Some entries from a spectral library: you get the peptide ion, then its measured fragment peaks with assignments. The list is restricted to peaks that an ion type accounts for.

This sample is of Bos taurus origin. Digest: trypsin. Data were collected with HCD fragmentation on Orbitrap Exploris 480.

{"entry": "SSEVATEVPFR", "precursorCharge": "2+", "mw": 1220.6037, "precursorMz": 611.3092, "x": [120.081, 147.076, 157.061, 175.071, 175.119, 286.103, 304.114, 402.214, 403.179, 419.240, 518.308, 647.351, 748.399, 801.424, 819.436, 918.504, 1047.545], "y": [40, 12, 21, 13, 9, 53, 28, 20, 5, 28, 30, 21, 56, 9, 100, 36, 9], "label": ["F immonium", "a2", "b2-H2O", "b2", "y1", "b3-H2O", "b3", "y3-NH3", "b4", "y3", "y4", "y5", "y6", "y7-H2O", "y7", "y8", "y9"]}
Conf.: high

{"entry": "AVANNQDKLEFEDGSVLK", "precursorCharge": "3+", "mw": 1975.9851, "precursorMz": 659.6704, "x": [120.081, 129.102, 130.086, 143.118, 147.113, 171.113, 185.165, 186.087, 187.107, 213.159, 215.139, 242.150, 243.109, 243.134, 260.197, 359.266, 503.319, 618.346, 745.877, 747.389, 811.403, 868.427, 894.457, 903.946, 1005.490, 1023.498, 1136.583, 1264.680, 1379.709], "y": [25, 30, 12, 100, 22, 42, 23, 8, 4, 17, 6, 9, 4, 13, 17, 5, 15, 14, 4, 13, 5, 6, 18, 19, 6, 17, 13, 4, 5], "label": ["F immonium", "y1-H2O", "y1-NH3", "a2", "y1", "b2", "internal-VL-CO", "internal-AN", "internal-SV", "internal-VL", "y4-NH3 2+", "b3", "internal-NQ", "internal-LE", "y2", "y3", "y5", "y6", "y13-NH3 2+", "y7", "y14 2+", "y15 2+", "y8", "y16 2+", "y9-H2O", "y9", "y10", "y11", "y12"]}
Conf.: high